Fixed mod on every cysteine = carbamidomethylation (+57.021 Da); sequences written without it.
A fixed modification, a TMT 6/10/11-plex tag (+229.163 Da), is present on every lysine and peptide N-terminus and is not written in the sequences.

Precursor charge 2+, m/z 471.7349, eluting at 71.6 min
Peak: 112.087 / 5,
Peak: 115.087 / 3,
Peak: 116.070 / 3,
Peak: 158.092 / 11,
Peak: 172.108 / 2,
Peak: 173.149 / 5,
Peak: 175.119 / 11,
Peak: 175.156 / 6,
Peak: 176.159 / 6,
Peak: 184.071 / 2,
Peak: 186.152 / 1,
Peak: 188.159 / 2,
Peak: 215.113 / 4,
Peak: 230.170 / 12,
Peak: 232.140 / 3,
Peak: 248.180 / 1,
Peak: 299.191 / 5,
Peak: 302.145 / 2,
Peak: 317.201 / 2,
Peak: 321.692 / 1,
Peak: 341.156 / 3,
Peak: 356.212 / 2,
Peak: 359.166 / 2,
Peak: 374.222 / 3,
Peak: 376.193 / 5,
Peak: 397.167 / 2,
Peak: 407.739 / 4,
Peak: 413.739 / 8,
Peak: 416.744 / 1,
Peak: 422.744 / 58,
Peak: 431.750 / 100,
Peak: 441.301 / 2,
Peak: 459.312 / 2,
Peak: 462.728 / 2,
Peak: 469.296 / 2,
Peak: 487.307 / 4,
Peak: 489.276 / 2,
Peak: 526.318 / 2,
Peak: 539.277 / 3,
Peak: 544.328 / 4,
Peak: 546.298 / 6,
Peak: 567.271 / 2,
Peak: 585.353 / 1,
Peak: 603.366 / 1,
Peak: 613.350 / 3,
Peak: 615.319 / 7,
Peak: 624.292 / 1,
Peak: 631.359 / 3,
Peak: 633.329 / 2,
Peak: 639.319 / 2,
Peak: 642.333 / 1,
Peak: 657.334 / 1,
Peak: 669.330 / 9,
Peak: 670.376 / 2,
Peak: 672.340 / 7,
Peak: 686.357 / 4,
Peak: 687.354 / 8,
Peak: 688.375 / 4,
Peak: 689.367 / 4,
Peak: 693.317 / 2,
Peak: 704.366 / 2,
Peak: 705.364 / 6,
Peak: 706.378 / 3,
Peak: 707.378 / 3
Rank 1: S(+79.97)GLGSGR, probability 0.99
Formula: C32[13C]4H65N11[15N]O15P | Precursor mass error: +1.9 ppm | Matched intensity: 37% | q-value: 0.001 | Precursor neutral mass: 941.455 Da | Residues whose order the peaks leave open: none
Peaks accounted for: 175.119 (y1) | 232.140 (y2) | 376.193 (y4) | 489.276 (y5) | 546.298 (y6) | 397.167 (b1) | 567.271 (b3) | 624.292 (b4) | 158.092 (y1-NH3) | 215.113 (y2-NH3) | 302.145 (y3-NH3) | 359.166 (y4-NH3) | 356.212 (b2-H3PO4) | 469.296 (b3-H3PO4) | 526.318 (b4-H3PO4) | 613.350 (b5-H3PO4) | 693.317 (b5-H2O) | 670.376 (b6-H3PO4) | 539.277 (a3) | 422.744 (p-H3PO4++) | 462.728 (p-H2O++) | 112.087 (immonium R-NH3) | 230.170 (cleaved tag)

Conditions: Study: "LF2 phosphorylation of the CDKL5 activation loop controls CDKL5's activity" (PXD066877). Derived from Chlamydomonas reinhardtii. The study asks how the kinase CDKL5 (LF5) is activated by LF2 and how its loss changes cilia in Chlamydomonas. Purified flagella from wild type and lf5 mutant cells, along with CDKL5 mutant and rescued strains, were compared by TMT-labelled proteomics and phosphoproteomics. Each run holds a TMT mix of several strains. Sample conditions: method: TMT 6-plex, Q Exactive Plus. The protease used was trypsin. How were the ions fragmented? By HCD.